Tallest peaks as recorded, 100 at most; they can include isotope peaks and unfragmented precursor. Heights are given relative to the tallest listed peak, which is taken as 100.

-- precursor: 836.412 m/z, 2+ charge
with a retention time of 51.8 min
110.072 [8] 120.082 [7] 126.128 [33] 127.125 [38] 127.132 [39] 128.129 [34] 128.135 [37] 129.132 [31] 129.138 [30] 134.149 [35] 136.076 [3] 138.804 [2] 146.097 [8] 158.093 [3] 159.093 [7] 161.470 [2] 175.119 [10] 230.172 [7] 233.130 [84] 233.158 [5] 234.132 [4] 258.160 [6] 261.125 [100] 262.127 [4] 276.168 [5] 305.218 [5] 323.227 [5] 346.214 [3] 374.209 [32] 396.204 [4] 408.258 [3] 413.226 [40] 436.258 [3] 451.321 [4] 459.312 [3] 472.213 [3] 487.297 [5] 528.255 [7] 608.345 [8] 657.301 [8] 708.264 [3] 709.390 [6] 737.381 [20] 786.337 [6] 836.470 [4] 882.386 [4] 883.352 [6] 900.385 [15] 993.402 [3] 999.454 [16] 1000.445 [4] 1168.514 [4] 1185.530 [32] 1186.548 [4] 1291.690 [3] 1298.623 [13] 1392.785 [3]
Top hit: [+26.0157]-SFLIWVNEEDHTR (prob. 80%)
Observed mass: 1670.809 Da
Identified fragments:
m/z 110.072: imm(H)
m/z 120.082: imm(F)
m/z 158.093: y1-NH3
m/z 159.093: imm(W)
m/z 175.119: y1
m/z 233.130: a2
m/z 234.132: a2 iso1
m/z 258.160: y2-H2O
m/z 261.125: b2
m/z 262.127: b2 iso1
m/z 276.168: y2
m/z 346.214: a3
m/z 374.209: b3
m/z 396.204: y3-NH3
m/z 413.226: y3
m/z 487.297: b4
m/z 528.255: y4
m/z 657.301: y5
m/z 786.337: y6
m/z 882.386: y7-H2O
m/z 883.352: y7-NH3
m/z 900.385: y7
m/z 999.454: y8
m/z 1168.514: y9-NH3
m/z 1185.530: y9
m/z 1298.623: y10

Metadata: Sample: Mus musculus. Sample details: material: medial prefrontal cortex. The proteins were cleaved with trypsin. Instrument of acquisition: Orbitrap Fusion Lumos.